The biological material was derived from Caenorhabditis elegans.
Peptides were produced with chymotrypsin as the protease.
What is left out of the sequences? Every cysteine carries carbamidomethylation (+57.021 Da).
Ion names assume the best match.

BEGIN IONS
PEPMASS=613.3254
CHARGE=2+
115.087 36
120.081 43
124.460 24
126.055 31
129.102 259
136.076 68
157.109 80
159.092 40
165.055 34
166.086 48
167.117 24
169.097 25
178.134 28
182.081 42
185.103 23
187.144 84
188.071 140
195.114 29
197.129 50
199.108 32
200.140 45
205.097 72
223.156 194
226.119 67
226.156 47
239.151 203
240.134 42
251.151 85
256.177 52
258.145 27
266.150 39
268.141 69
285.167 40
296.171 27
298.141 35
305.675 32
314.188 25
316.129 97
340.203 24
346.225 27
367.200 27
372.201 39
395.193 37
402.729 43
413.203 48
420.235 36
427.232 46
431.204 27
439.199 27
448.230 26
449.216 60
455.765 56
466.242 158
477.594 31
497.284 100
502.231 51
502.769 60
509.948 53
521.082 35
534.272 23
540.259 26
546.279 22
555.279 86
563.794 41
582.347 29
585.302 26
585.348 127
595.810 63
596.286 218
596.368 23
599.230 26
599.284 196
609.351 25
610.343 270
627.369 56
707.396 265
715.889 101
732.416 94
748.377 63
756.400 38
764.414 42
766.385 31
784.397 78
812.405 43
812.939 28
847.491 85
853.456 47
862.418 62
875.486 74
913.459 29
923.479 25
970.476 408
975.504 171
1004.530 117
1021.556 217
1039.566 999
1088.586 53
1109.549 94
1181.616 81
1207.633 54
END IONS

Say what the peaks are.
159.092: imm W, 205.097: y1+, 239.151: b2-NH3+, 256.177: b2+, 266.150: int PPA, 296.171: b3-NH3+, 298.141: int PAE, 305.675: b6-NH3++, 314.188: b6++, 316.129: y2-H2O+, 372.201: int RGTG, 395.193: int PPAE, 402.729: b8-NH3++, 502.231: y4+, 502.769: b10-NH3++, 555.279: y10-NH3++, 563.794: y10++, 599.284: y5+, 610.343: b6-NH3+, 627.369: b6+, 707.396: b7-NH3+, 812.405: y7+, 875.486: b9-NH3+, 913.459: y8+, 970.476: y9+, 1004.530: b10-NH3+, 1021.556: b10+, 1109.549: y10-NH3+

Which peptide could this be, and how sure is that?
  VRGTGRPPAEW (99%)

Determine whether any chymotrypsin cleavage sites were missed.
It has none.

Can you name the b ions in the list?
b2, b6 and b10.

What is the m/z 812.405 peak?
m/z 812.405: y7+, the last 7 residues (GRPPAEW), charge 1+.